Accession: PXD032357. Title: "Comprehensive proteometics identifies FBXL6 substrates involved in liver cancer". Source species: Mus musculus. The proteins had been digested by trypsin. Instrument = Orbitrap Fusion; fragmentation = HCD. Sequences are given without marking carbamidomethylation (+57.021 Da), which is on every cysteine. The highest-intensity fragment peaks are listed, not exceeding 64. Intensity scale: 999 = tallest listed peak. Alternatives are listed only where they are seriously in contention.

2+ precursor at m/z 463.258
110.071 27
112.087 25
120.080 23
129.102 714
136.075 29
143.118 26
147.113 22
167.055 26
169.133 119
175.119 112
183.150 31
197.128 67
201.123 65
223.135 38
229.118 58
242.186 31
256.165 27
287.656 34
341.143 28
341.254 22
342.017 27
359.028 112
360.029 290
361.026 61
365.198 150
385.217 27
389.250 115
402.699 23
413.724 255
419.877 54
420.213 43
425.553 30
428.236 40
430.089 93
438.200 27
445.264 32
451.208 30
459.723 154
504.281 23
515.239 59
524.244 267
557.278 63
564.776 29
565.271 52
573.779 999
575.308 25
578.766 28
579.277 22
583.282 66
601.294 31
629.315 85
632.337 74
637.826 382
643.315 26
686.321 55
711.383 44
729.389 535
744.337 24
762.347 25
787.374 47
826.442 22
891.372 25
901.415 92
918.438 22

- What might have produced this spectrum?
    VPPGADK(gg)K - 99%

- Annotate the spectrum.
  - y1, 147.113
- y2, 389.250
- y3, 504.281
- y5, 632.337
- y6, 729.389
- y6(2+), 365.198
- y7, 826.442
- y7(2+), 413.724
- b2, 197.128
- y1-H2O, 129.102
- y6-H2O, 711.383
- a2, 169.133
- internal-PGAD, 341.143
- internal-PPGAD, 438.200
- internal-PGADK(gg), 583.282